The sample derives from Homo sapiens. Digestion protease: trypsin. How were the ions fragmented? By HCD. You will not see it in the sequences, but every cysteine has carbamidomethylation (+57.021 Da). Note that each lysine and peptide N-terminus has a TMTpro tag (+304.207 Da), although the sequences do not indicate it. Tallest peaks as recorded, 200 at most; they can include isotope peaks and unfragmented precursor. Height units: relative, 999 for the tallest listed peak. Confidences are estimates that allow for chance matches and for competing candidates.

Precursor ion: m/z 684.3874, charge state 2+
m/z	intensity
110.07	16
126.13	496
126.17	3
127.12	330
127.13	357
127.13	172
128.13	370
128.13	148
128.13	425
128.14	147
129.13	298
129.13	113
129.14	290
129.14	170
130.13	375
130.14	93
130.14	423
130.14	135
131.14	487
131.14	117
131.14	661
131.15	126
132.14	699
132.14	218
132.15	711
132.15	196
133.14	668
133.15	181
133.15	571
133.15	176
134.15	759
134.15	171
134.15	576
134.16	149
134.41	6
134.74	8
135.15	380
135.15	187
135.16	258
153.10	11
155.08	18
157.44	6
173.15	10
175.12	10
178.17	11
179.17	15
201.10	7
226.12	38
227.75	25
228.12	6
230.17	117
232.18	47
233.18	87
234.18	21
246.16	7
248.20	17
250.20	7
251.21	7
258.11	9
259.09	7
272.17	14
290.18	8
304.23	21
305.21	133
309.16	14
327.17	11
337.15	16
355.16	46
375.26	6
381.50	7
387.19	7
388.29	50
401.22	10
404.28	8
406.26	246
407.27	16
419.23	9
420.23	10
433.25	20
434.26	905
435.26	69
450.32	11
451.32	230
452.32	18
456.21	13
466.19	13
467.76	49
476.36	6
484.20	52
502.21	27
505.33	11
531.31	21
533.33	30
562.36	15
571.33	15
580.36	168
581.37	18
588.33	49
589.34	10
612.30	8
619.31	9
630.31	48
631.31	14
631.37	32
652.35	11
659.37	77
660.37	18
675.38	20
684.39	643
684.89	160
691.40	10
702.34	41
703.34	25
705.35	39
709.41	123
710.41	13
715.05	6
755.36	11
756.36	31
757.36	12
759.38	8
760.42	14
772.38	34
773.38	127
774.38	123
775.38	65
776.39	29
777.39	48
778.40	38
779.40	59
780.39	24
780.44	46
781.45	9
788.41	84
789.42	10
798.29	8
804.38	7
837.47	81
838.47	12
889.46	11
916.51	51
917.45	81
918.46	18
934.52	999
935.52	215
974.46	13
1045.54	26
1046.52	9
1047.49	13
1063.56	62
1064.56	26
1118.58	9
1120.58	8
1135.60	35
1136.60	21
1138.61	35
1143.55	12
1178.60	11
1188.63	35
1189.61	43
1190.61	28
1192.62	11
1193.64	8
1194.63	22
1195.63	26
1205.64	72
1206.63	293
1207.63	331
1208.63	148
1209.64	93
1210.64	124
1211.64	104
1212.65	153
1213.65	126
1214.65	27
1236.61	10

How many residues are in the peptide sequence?
Length: 7 residues.

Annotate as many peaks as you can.
126.13 [reporter], 127.12 [reporter], 127.13 [reporter], 127.13 [reporter], 128.13 [reporter], 128.13 [reporter], 128.13 [reporter], 128.14 [reporter], 129.13 [reporter], 129.13 [reporter], 129.14 [reporter], 129.14 [reporter], 130.13 [reporter], 130.14 [reporter], 130.14 [reporter], 130.14 [reporter], 131.14 [reporter], 131.14 [reporter], 131.14 [reporter], 131.15 [reporter], 132.14 [reporter], 132.14 [reporter], 132.15 [reporter], 132.15 [reporter], 133.14 [reporter], 133.15 [reporter], 133.15 [reporter], 133.15 [reporter], 134.15 [reporter], 134.15 [reporter], 134.15 [reporter], 134.16 [reporter], 135.15 [reporter], 135.15 [reporter], 135.16 [reporter], 155.08 [int PG], 226.12 [int PGA], 258.11 [int GAE], 259.09 [int EE], 305.21 [intact tag], 355.16 [int PGAE], 406.26 [a1+], 407.27 [a1+ isotope], 434.26 [b1+], 435.26 [b1+ isotope], 451.32 [y1+], 452.32 [y1+ isotope], 467.76 [y6++], 484.20 [int PGAEE], 531.31 [b2+], 562.36 [y2-H2O+], 580.36 [y2+], 581.37 [y2+ isotope], 588.33 [b3+], 589.34 [b3+ isotope], 631.37 [a4+], 659.37 [b4+], 660.37 [b4+ isotope], 675.38 [precursor-H2O++], 684.39 [precursor++], 684.89 [precursor++ isotope], 691.40 [y3-H2O+], 709.41 [y3+], 710.41 [y3+ isotope], 760.42 [a5+], 780.44 [y4+], 781.45 [y4+ isotope], 788.41 [b5+], 789.42 [b5+ isotope], 837.47 [y5+], 838.47 [y5+ isotope], 889.46 [a6+], 916.51 [y6-H2O+], 917.45 [b6+], 934.52 [y6+], 935.52 [y6+ isotope]

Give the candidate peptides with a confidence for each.
EPGAEEK
Match confidence: 99%

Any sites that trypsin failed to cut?
It has none.

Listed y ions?
y1, y2, y3, y4, y5 and y6.

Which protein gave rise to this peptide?
DnaJ homolog subfamily B member 1 (DNAJB1, P25685), residues 38 to 44.